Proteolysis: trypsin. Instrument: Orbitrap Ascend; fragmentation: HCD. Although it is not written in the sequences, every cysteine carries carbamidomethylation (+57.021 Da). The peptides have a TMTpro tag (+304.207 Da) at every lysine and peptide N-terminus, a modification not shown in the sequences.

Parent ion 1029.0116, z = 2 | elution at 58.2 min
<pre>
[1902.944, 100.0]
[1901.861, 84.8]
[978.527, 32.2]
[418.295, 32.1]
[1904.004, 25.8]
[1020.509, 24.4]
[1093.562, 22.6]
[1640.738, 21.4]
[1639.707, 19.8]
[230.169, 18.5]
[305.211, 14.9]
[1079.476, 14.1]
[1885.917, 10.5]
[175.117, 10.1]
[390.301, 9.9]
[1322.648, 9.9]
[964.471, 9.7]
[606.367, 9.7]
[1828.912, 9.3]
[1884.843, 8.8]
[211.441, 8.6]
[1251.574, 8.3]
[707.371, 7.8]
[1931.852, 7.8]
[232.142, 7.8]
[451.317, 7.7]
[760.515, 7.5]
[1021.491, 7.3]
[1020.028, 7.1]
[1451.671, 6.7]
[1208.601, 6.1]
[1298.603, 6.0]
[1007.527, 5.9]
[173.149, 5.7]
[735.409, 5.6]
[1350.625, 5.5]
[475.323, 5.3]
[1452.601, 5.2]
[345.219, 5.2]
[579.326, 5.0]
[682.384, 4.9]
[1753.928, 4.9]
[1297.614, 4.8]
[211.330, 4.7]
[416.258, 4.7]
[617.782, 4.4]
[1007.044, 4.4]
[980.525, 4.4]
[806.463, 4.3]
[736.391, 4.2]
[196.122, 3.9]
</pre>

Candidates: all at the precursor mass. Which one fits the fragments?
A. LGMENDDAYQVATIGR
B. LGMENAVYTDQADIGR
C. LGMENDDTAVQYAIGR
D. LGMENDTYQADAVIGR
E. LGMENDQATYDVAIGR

Selected: C, LGMENDDTAVQYAIGR.

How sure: secure
Labelled peaks: [(175.117, "y1"), (232.142, "y2"), (305.211, "intact tag"), (345.219, "y3"), (390.301, "a1"), (416.258, "y4"), (418.295, "b1"), (475.323, "b2"), (579.326, "y5"), (606.367, "b3"), (707.371, "y6"), (735.409, "b4"), (806.463, "y7"), (964.471, "b6"), (978.527, "y9"), (1020.028, "precursor-H2O 2+"), (1020.509, "precursor-NH3 2+"), (1093.562, "y10"), (1208.601, "y11"), (1251.574, "b9"), (1322.648, "y12"), (1451.671, "y13"), (1639.707, "y15")]